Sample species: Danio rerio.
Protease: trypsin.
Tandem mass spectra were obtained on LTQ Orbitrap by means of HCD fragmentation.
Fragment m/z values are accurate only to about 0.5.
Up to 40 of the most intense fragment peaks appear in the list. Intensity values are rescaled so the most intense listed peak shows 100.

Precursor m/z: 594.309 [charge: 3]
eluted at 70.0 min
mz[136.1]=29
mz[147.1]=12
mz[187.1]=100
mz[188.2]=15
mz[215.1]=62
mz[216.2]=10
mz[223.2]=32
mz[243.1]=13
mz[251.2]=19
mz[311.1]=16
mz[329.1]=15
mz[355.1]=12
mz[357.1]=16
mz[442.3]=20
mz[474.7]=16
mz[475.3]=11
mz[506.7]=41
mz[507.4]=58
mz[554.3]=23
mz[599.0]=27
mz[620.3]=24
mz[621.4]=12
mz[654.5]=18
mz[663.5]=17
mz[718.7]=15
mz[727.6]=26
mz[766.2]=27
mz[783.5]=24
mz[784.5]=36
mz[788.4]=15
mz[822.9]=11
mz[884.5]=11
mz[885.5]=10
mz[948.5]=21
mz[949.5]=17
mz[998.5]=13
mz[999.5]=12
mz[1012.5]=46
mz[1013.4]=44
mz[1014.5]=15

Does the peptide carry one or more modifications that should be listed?
Modifications to report: none.

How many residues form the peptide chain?
Its length is 15 residues.

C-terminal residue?
K, lysine.

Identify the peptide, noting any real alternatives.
{"HILNAAYNTGFRFEK": 0.99}

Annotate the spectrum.
immonium Y 136.1
y1 147.1
a2 223.2
b2 251.2
b6 620.3
b6 iso1 621.4
y13++ 766.2
y6 or b7 783.5
y14++ 822.9
y7 884.5
y8 or b9 998.5

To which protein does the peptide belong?
Vitellogenin 5 precursor (vtg5, A0A8M1N6R0), residues 1277 to 1291.

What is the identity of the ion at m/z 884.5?
m/z 884.5 is labelled y7, which refers to the last 7 residues (TGFRFEK), charge 1+.